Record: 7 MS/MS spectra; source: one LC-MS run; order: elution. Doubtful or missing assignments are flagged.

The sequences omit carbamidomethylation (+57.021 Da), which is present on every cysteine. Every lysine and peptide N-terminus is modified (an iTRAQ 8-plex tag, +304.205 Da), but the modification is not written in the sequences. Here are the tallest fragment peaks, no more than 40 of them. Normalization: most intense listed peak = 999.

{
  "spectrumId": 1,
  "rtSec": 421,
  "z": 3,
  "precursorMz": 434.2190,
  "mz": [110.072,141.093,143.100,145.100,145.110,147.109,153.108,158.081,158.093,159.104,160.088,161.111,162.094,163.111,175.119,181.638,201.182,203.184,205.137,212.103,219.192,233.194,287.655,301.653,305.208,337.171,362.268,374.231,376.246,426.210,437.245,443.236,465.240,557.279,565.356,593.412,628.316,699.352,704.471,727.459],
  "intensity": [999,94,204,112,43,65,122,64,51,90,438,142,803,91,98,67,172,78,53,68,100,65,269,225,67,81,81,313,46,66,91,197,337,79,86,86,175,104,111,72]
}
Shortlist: {"CHAANPNGR": "99%"}
Molecular formula: C45[13C]7H85N20[15N]O16S; Explained intensity: 38%; Backbone bonds with an ion: 6 of 8; Protein match: Fibrinogen beta chain (FGB, P02675); Location: 437-445; Observed mass: 1299.635 Da
Matched peaks:
110.072	H immonium
465.240	b1
301.653	b2^2
443.236	y4
628.316	y6
699.352	y7
175.119	y1
437.245	a1
337.171	b3^2
557.279	y5
426.210	y4-NH3
158.093	y1-NH3

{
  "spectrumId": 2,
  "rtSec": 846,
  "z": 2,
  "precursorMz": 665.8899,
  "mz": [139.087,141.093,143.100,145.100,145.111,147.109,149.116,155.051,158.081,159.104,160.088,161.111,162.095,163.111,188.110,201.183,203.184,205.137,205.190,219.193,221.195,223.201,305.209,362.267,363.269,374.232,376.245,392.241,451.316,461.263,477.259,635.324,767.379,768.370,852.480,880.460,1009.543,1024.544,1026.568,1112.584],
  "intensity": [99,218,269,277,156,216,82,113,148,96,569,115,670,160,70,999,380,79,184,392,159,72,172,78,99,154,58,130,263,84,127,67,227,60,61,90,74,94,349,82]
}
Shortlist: {"SSSSNLK": "90%"}
Molecular formula: C42[13C]14H99N15[15N]2O19; Explained intensity: 13%; Backbone bonds with an ion: 3 of 6; Observed mass: 1329.765 Da
Matched peaks:
451.316	y1
767.379	b5
374.232	y4-H2O^2
392.241	b1
880.460	b6
461.263	b2-H2O
635.324	b4-H2O

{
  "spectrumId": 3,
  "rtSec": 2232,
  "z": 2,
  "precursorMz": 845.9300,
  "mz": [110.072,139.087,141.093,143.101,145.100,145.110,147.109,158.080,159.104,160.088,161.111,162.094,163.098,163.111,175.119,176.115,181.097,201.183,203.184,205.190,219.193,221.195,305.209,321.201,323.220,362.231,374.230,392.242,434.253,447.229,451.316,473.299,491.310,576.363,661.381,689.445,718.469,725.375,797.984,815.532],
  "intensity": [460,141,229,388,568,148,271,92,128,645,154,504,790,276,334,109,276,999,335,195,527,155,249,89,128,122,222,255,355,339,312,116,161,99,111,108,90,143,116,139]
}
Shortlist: {"ELNHMLSDTGNR": "90%"}
Molecular formula: C62[13C]7H115N22[15N]O24S; Explained intensity: 15%; Backbone bonds with an ion: 4 of 11; Protein match: Protein S100-A16 (S100A16, Q96FQ6); Location: 45-56; Observed mass: 1689.845 Da
Matched peaks:
110.072	H immonium
434.253	b1
447.229	y4
175.119	y1
661.381	b3

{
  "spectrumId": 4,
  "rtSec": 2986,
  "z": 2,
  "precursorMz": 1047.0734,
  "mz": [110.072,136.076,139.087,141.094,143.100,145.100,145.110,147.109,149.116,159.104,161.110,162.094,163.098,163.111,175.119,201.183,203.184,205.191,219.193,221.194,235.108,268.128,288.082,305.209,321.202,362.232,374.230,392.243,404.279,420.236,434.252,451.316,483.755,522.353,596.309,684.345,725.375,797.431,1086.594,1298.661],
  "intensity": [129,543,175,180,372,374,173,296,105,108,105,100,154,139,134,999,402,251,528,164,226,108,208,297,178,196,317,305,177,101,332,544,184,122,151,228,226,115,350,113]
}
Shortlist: {"SPASDTYIVFGEAK": "60%", "GGGGGGGGVPAPRSPAREPR": "5%", "other": "35%"}
Observed mass: 2092.132 Da
Matched peaks (best match):
451.316	y1
136.076	Y immonium
392.243	b1
522.353	y2

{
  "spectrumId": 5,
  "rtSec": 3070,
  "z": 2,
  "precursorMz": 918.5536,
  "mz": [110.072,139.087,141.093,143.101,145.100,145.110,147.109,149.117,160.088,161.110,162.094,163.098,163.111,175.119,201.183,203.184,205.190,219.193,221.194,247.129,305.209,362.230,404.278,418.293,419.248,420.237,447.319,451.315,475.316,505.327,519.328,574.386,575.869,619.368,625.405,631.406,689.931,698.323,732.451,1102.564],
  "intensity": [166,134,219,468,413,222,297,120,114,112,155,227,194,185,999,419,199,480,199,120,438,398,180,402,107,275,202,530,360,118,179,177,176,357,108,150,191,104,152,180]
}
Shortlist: {"GIVGVENVAELK": "90%"}
Molecular formula: C68[13C]14H142N20[15N]2O24; Explained intensity: 22%; Backbone bonds with an ion: 5 of 11; Protein match: Glycogen phosphorylase, liver form (PYGL, P06737); Location: 18-29; Observed mass: 1835.093 Da
Matched peaks:
451.315	y1
305.209	cleaved tag
362.230	b1
475.316	b2
447.319	a2
574.386	b3
631.406	b4

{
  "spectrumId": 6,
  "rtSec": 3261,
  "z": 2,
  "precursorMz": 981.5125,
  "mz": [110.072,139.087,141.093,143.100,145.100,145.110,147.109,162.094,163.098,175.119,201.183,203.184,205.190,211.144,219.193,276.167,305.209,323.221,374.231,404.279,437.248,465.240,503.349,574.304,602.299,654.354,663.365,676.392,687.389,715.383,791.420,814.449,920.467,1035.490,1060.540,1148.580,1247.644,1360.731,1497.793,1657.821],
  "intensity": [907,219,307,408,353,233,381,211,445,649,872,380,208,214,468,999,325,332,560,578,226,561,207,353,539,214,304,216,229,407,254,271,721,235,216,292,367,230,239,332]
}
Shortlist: {"CHLVIDEQPLMFR": "99%"}
Molecular formula: C80[13C]7H140N23[15N]O23S2; Explained intensity: 45%; Backbone bonds with an ion: 9 of 12; Protein match: LIM and senescent cell antigen-like-containing domain protein 2 (LIMS2, Q7Z4I7); Location: 143-155; Observed mass: 1961.010 Da
Matched peaks:
110.072	H immonium
920.467	y7
175.119	y1
465.240	b1
602.299	b2
715.383	b3
1247.644	y10
574.304	a2
663.365	y5
1148.580	y9
814.449	b4
791.420	y6
1497.793	y12
1035.490	y8
1360.731	y11
687.389	a3
437.248	a1
211.144	internal PL

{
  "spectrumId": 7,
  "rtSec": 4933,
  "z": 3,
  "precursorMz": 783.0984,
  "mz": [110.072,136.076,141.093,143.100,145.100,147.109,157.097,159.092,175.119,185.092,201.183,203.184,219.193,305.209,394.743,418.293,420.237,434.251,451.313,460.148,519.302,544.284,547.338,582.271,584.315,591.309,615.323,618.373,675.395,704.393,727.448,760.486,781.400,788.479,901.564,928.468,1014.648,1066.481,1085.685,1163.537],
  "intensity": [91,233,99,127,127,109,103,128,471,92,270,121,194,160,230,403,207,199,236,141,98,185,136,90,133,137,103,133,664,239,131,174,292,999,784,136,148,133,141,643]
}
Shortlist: {"EIAGLLLAVPSCDISLTDR": "99%"}
Molecular formula: C95[13C]7H175N26[15N]O33S; Explained intensity: 60%; Backbone bonds with an ion: 13 of 18; Protein match: KN motif and ankyrin repeat domain-containing protein 2 (KANK2, Q63ZY3); Location: 786-804; Observed mass: 2346.273 Da
Matched peaks:
788.479	b5
901.564	b6
675.395	b4
1163.537	y10
175.119	y1
704.393	y6
434.251	b1
760.486	a5
305.209	cleaved tag
1014.648	b7
1085.685	b8
460.148	internal PSCD
591.309	y5
547.338	b2
618.373	b3
1066.481	y9
157.097	internal PS-CO
185.092	internal PS
582.271	y10^2

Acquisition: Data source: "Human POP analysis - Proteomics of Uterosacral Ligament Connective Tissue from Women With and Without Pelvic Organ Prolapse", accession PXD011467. The sample material stems from Homo sapiens. Protease used: trypsin. Data acquired on Q Exactive.